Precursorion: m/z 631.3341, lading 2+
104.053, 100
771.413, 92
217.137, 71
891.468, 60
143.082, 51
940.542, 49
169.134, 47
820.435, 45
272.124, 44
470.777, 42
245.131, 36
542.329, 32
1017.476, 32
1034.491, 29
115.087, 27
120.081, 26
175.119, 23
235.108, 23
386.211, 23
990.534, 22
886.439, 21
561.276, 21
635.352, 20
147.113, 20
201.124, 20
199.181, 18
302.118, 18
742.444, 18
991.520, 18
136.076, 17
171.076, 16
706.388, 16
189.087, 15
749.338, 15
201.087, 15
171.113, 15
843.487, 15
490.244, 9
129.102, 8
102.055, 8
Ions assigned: {"175.119": "y1 +R", "635.352": "y5", "706.388": "y6 +A", "820.435": "y7 +N", "891.468": "y8 +A", "990.534": "y9 +V", "143.082": "b2 +AA", "272.124": "b3 +E", "115.087": "a2", "102.055": "E immonium", "120.081": "F immonium"}
Likeliest peptide: AAEVANAAEFIR (confidence 99%)
Calculated monoisotopic mass: 1260.6463 Da | From protein: ATP-binding cassette sub-family B member 10, mitochondrial (Abcb10, Q9JI39) | Protein's organism: Mus musculus | Observed mass: 1260.654 Da
Apparently also in the isolation window: LMMDPLSGQNR (2+), giving b2 245.131, y5 561.276, y7 771.413, y8 886.439, y9 1017.476

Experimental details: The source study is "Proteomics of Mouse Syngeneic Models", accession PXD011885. Source species: Mus musculus. Conditions of this sample: strain: MC38; tumor type: colorectal cancer; extract: membrane-enriched fraction. The proteins had been digested by trypsin. Measured on Q Exactive (HCD).